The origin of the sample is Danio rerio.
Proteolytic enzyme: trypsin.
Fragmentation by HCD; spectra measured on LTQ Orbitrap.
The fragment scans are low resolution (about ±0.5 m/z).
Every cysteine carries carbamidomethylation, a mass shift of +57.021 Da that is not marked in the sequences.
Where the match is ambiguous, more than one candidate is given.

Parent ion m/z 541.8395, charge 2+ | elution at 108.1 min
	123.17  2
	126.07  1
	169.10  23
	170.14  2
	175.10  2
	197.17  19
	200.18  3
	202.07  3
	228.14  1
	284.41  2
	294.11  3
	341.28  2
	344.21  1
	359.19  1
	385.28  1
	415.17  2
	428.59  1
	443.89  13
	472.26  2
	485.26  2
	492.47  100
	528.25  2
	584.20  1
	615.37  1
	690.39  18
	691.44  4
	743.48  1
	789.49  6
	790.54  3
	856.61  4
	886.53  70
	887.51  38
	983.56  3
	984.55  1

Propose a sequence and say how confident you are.
VPPVFAIIAR
Match confidence: near certain, 99%

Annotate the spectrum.
y_9^2 492.47, y_8 886.53, y_8 M+1 887.51, a_2 169.10, b_2 197.17, y_6 690.39, y_8^2 443.89, y_7 789.49, y_6 M+1 691.44, b_3 294.11, y_7 M+1 790.54, y_9 983.56, y_4 472.26, y_1 175.10, y_9 M+1 984.55, y_3 359.19

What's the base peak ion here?
The peak at m/z 492.47 is the ion y_9^2, which here means the last 9 residues (PPVFAIIAR), charge 2+.

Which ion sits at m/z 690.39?
m/z 690.39 is y_6: the last 6 residues (FAIIAR), charge 1+.

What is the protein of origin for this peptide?
Vitellogenin 2 (vtg2, Q1MTC4), residues 1165 to 1174.